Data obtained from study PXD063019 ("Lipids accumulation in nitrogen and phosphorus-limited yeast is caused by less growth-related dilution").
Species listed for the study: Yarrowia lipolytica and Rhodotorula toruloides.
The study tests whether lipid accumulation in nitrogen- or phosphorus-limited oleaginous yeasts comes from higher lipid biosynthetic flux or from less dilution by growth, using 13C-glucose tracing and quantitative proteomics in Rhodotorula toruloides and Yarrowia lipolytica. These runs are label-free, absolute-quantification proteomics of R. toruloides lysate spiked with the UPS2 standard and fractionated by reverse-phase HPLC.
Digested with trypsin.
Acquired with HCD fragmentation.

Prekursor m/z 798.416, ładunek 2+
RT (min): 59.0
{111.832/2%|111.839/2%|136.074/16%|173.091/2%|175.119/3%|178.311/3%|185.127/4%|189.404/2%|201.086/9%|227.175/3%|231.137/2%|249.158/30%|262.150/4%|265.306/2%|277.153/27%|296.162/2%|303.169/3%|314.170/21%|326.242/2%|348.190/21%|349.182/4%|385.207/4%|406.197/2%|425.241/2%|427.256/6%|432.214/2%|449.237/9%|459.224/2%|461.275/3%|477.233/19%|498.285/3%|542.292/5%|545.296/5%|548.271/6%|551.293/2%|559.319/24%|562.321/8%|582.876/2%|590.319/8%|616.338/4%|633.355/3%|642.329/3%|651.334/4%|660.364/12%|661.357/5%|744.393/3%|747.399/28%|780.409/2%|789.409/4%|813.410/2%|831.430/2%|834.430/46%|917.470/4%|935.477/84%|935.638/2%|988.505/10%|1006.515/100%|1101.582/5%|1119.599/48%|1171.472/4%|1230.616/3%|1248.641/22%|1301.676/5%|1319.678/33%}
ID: YLAELATSSTPLSSR (99%)
Elemental formula: C69H114N18O25 | Theoretical neutral mass: 1594.8203 Da | Matched intensity: 91% | Backbone bonds with an ion: 12 of 14 | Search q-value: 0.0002
Explained peaks:
136.074: immonium Y
173.091: AT internal
175.119: y1
185.127: LA internal
201.086: AE internal
249.158: a2
262.150: y2
277.153: b2
296.162: LAE-H2O internal
314.170: LAE internal
348.190: b3
349.182: y3
385.207: AELA internal
427.256: LAEL internal
449.237: a4
459.224: b4-H2O
477.233: b4
542.292: y5-NH3
551.293: y11-H2O^2+
559.319: y5
562.321: a5
590.319: b5
633.355: a6
651.334: y13-H2O^2+
660.364: y6
661.357: b6
744.393: b7-H2O
747.399: y7
789.409: precursor-H2O^2+
831.430: b8-H2O
834.430: y8
917.470: y9-H2O
935.477: y9
988.505: y10-H2O
1006.515: y10
1101.582: y11-H2O
1119.599: y11
1248.641: y12
1301.676: y13-H2O
1319.678: y13